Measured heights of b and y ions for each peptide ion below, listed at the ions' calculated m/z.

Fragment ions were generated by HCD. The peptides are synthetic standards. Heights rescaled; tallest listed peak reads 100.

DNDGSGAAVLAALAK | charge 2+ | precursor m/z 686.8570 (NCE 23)
147.113 13 y1
218.150 34 y2
230.077 68 b2
331.234 26 y3
345.104 56 b3
402.126 27 b4
402.271 35 y4
473.308 41 y5
486.298 1 y11^2
489.158 43 b5
514.809 1 y12^2
546.179 9 b6
572.322 10 y13^2
586.392 67 y6
617.216 21 b7
629.344 5 y14^2
685.461 64 y7
688.253 17 b8
756.498 95 y8
787.322 12 b9
827.535 31 y9
884.556 100 y10
900.406 7 b10
971.588 32 y11
1028.610 46 y12
1042.480 6 b12
1143.637 33 y13
1155.564 5 b13
1226.601 2 b14

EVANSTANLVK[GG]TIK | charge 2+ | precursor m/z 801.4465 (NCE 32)
147.113 37 y1
229.118 56 b2
300.155 15 b3
361.245 30 y3
603.382 70 y4
702.451 78 y5
815.535 20 y6
929.578 75 y7
1000.615 100 y8
1101.663 71 y9
1188.695 80 y10
1302.738 34 y11
1373.775 48 y12

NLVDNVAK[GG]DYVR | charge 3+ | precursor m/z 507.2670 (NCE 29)
175.119 28 y1
228.134 29 b2
274.187 14 y2
327.203 11 b3
397.711 10 y5^2
433.230 15 y6^2
437.251 25 y3
482.764 13 y7^2
539.786 17 y8^2
552.278 73 y4
597.299 27 y9^2
646.833 36 y10^2
655.341 9 b6
703.375 7 y11^2
794.416 49 y5
865.453 100 y6
964.521 18 y7
1078.564 8 y8
1193.591 7 y9

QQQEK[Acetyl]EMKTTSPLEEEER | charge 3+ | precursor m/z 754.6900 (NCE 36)
175.119 16 y1
257.124 12 b2
304.162 26 y2
433.204 11 y3
451.217 17 y7^2
514.226 4 b4
562.247 23 y4
691.289 31 y5
725.348 4 y12^2
804.373 28 y6
901.426 100 y7
988.458 41 y8
1089.506 40 y9
1190.554 40 y10
1318.649 13 y11
1449.689 5 y12

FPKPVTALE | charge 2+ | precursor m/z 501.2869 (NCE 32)
148.060 71 y1
245.128 7 b2
261.145 34 y2
335.700 4 b6^2
371.218 9 b7^2
373.223 10 b3
427.760 4 b8^2
569.345 9 b5
629.350 7 y6
670.392 17 b6
741.429 100 b7
757.445 7 y7
854.513 30 b8

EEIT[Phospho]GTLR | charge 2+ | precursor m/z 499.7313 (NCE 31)
175.119 45 y1
259.092 60 b2
288.203 26 y2
370.689 12 y6^2
372.177 2 b3
389.251 43 y3
446.272 100 y4
627.286 17 y5
740.370 7 y6

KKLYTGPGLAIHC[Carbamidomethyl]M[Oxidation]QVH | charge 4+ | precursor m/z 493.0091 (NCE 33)
129.102 18 b2^2
156.077 100 y1
192.106 2 y3^2
255.145 10 y2
257.197 4 b2
345.639 1 y5^2
346.211 3 b6^2
370.281 4 b3
383.204 2 y3
414.168 21 y6^2
426.874 48 y11^3
445.881 2 y12^3
470.710 10 y7^2
506.229 19 y8^2
529.611 2 b14^3
530.239 4 y4
533.345 4 b4
562.771 14 y9^2
591.281 51 y10^2
634.392 4 b5
639.808 23 y11^2
668.318 11 y12^2
690.270 15 y5
691.414 13 b6
718.842 2 y13^2
800.374 1 y14^2
827.329 15 y6
845.488 2 b8
940.413 4 y7
1011.450 3 y8
1124.534 1 y9
1181.555 1 y10

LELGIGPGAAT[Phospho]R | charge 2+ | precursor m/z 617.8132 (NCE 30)
175.119 12 y1
243.134 91 b2
326.644 5 y6^2
355.155 5 y7^2
356.218 14 b3
413.239 44 b4
440.208 3 y9^2
496.750 15 y10^2
526.324 9 b5
555.229 11 y5
583.345 7 b6
652.281 39 y6
709.303 100 y7
822.387 11 y8
879.408 49 y9
992.492 52 y10

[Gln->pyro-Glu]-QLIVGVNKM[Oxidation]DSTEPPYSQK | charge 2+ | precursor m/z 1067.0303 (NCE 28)
147.113 3 y1
275.171 4 y2
338.207 11 b3
362.203 16 y3
437.276 10 b4
494.297 24 b5
525.267 2 y4
593.366 6 b6
622.320 10 y5
713.830 2 y12^2
719.372 100 y6
770.851 7 y13^2
820.385 2 y14^2
848.415 3 y7
848.896 9 y15^2
898.430 6 y16^2
949.463 3 y8
954.972 2 y17^2
982.539 1 b9
1036.495 9 y9
1097.566 6 b10
1151.521 4 y10
1184.598 1 b11
1298.557 5 y11
1414.688 12 b13
1426.652 2 y12
1540.695 6 y13
1696.785 2 y15
1771.857 1 b16

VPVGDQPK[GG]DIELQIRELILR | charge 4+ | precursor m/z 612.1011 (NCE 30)
175.119 3 y1
197.128 16 b2
296.197 3 b3
456.803 1 y7^2
465.961 1 y11^3
468.245 7 b5
520.832 3 y8^2
525.764 4 b9^2
577.374 19 y9^2
582.306 1 b10^2
585.016 1 y13^3
596.304 14 b6
617.367 69 y14^3
641.896 38 y10^2
643.414 1 y5
660.053 3 y15^3
693.357 2 b7
698.438 39 y11^2
717.402 21 y17^3
750.425 38 y18^3
755.951 100 y12^2
782.776 51 y19^3
877.020 10 y13^2
925.547 29 y14^2
989.576 3 y15^2
1075.600 4 y17^2

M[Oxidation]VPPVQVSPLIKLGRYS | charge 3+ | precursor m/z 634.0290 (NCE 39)
106.050 4 y1
247.111 28 b2
269.113 4 y2
362.211 16 y6^2
418.753 3 y7^2
425.214 4 y3
441.217 1 b4
475.295 2 y8^2
482.236 60 y4
523.821 19 y9^2
540.285 2 b5
567.338 15 y10^2
595.320 100 y5
616.872 7 y11^2
668.344 2 b6
680.901 15 y12^2
723.415 86 y6
730.435 10 y13^2
778.962 18 y14^2
827.488 67 y15^2
836.499 31 y7
949.583 8 y8
1046.636 61 y9
1133.668 54 y10
1232.736 28 y11
1360.795 24 y12
1459.863 10 y13
1556.916 6 y14

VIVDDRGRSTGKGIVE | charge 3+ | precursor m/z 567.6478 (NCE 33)
148.060 52 y1
213.160 29 b2
247.129 52 y2
312.228 1 b3
427.255 3 b4
456.257 4 b8^2
499.773 1 b9^2
542.282 3 b5
578.807 2 b11^2
580.331 23 y11^2
637.844 19 y12^2
642.855 23 b12^2
671.365 95 b13^2
695.358 8 y13^2
698.383 2 b6
727.907 100 b14^2
744.892 35 y14^2
777.442 24 b15^2
790.430 1 y8
801.434 13 y15^2